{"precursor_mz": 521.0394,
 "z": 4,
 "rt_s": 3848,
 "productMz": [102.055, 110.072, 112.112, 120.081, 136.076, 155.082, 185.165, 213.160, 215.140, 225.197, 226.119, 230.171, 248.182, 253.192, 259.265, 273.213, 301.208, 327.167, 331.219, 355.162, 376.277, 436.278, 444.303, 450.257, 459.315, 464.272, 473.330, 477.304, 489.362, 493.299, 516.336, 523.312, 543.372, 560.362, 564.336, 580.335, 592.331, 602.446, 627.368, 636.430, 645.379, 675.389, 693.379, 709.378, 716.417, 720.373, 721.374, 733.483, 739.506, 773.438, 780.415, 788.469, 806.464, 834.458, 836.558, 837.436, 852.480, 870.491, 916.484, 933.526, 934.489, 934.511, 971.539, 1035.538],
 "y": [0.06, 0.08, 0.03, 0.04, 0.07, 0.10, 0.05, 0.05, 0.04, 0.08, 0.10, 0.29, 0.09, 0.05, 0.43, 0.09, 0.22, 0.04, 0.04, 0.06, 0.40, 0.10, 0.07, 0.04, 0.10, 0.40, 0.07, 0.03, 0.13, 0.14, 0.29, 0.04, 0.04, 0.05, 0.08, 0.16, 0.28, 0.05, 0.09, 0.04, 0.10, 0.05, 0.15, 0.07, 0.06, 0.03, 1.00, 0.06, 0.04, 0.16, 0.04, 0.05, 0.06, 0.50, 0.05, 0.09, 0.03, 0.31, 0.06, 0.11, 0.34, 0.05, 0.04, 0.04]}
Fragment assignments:
376.277,y1+
523.312,y2+
580.335,y3+
709.378,y4+
780.415,y5+
837.436,y6+
934.489,y7+
1035.538,y8+
301.208,b1+
464.272,b2+
592.331,b4+
721.374,b5+
834.458,b6+
933.526,b7+
459.315,y2-CH4SO+
516.336,y3-CH4SO+
645.379,y4-CH4SO+
716.417,y5-CH4SO+
773.438,y6-CH4SO+
870.491,y7-CH4SO+
916.484,y7-H2O+
971.539,y8-CH4SO+
273.213,a1+
436.278,a2+
493.299,a3+
564.336,a4+
693.379,a5+
806.464,a6+
155.082,PG internal
185.165,LV-CO internal
213.160,LV internal
215.140,LT internal
226.119,PGA internal
327.167,TPGA internal
355.162,PGAE internal
102.055,imm(E)
136.076,imm(Y)
230.171,tag ion
Possible peptides:
1. (+229.16)-AYGAELVLTPGAEGM(+15.99)K(+229.16) 99%
PTMs: a TMT 6/10/11-plex tag on the N-terminus, oxidation on M15 and a TMT 6/10/11-plex tag on K16; Molecular formula: C87[13C]8H155N19[15N]2O28S; Monoisotopic mass: 2080.1280 Da; Precursor error: +0.2 ppm; Backbone bonds with an ion: 14 of 15; Observed mass: 2080.128 Da; Residues the ladder does not order: G3-A4

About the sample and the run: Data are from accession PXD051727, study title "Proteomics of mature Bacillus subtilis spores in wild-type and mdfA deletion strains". The sample derives from Bacillus subtilis PY79. The protein sample was treated with trypsin for digestion. The mass spectrometer was Orbitrap Fusion.